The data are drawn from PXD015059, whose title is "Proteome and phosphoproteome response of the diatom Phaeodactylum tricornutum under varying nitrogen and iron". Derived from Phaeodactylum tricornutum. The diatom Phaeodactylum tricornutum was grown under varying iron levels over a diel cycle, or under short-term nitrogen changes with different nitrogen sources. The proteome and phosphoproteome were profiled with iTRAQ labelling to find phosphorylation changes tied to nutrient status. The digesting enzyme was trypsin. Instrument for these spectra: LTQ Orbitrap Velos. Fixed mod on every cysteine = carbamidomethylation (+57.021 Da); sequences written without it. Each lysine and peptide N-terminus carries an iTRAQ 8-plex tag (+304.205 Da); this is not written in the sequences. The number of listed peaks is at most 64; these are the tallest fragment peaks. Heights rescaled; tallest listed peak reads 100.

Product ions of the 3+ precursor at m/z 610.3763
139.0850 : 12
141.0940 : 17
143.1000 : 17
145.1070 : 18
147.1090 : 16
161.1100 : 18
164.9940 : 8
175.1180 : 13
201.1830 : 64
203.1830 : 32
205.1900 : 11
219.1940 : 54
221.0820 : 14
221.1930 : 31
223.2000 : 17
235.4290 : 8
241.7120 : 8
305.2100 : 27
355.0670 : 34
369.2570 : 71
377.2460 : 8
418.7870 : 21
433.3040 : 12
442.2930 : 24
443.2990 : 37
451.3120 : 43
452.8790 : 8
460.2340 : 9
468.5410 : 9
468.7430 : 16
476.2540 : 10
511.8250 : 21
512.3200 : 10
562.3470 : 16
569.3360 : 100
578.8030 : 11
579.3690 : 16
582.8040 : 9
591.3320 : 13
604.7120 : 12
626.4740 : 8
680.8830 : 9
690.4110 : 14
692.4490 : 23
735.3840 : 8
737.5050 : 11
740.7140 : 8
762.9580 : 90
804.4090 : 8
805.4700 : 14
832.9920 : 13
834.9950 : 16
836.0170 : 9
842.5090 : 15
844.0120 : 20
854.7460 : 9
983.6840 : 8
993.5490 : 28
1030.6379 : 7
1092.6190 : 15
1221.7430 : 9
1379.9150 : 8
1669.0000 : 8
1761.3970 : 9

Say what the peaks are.
569.3360 → b5 2+
369.2570 → b1 2+
451.3120 → y1
993.5490 → y6
305.2100 → tag ion
692.4490 → y3
418.7870 → b2 2+
511.8250 → b4 2+
562.3470 → y2-NH3
579.3690 → y2
1092.6190 → y7
604.7120 → precursor-NH3 3+
433.3040 → y1-H2O
737.5050 → b1

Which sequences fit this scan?
1) KVGEDIQK, confident, 99%

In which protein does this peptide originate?
60S ribosomal protein L12 (PTTT1_LOCUS18237, A0A8J9TB18), residues 40 to 47.

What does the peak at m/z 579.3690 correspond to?
That's y2 at m/z 579.3690, in other words the last 2 residues (QK), charge 1+.

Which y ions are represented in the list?
y1, y2, y3, y6 and y7.